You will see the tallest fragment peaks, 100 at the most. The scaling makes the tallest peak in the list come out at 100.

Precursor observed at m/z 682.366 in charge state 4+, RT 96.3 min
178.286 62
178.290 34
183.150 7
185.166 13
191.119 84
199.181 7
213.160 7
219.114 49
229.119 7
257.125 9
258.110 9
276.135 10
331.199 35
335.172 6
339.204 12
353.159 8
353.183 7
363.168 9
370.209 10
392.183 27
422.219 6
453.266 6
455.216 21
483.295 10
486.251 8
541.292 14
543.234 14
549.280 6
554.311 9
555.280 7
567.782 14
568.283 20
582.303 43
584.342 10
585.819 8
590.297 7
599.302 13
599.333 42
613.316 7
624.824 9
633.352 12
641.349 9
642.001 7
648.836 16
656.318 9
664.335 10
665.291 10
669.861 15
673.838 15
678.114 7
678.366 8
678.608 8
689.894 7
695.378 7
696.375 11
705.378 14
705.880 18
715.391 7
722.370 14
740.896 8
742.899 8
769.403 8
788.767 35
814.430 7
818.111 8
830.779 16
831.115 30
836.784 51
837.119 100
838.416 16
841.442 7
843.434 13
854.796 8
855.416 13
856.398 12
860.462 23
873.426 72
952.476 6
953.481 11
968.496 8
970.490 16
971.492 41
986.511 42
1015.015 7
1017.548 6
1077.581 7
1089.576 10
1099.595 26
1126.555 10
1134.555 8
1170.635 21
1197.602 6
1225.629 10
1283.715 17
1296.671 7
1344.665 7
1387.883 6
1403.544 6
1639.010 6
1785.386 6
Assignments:
y24³⁺ 13C	837.12
a2	191.12
y8	873.43
y24³⁺	836.78
b2	219.11
y6	582.30
y9	986.51
y3	331.20
y22³⁺	788.77
y10	1099.60
y25³⁺	860.46
y11	1170.64
y12	1283.72
b14²⁺	722.37
y10-H2O²⁺	541.29
y8-H2O	855.42
y12-H2O²⁺	633.35
y8-NH3	856.40
b3	276.14
b4	363.17
y11²⁺	585.82
y9-H2O	968.50
internal TGGH	353.16
prec-NH3⁴⁺ 13C	678.37
b16²⁺	814.43
prec-NH3⁴⁺	678.11
y20²⁺	1077.58
b13	1344.67
a4	335.17
Leading candidate: FAGSPLGHEFTSLVLALLW(kyn)TGGHPSK
Probability correct: 85%
Could also be: n/a
Modified residues: oxidation to kynurenine on W19 | Chemical formula: C127H192N32O35 | Monoisotopic mass: 2725.4228 Da | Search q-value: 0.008 | Source protein: Alkyl hydroperoxide reductase subunit F (ahpF, P35340) | Protein's organism: Escherichia coli | Stretches of unproven order: P5-L6, G7-L13, W19-T20, G21-H23, P24-K26

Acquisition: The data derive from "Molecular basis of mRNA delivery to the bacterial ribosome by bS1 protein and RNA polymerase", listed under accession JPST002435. The biological material was derived from Escherichia coli. Experimental condition: fraction: peptide SEC fraction 7. The digest was prepared with trypsin. Which instrument and fragmentation? Orbitrap Fusion Lumos and HCD.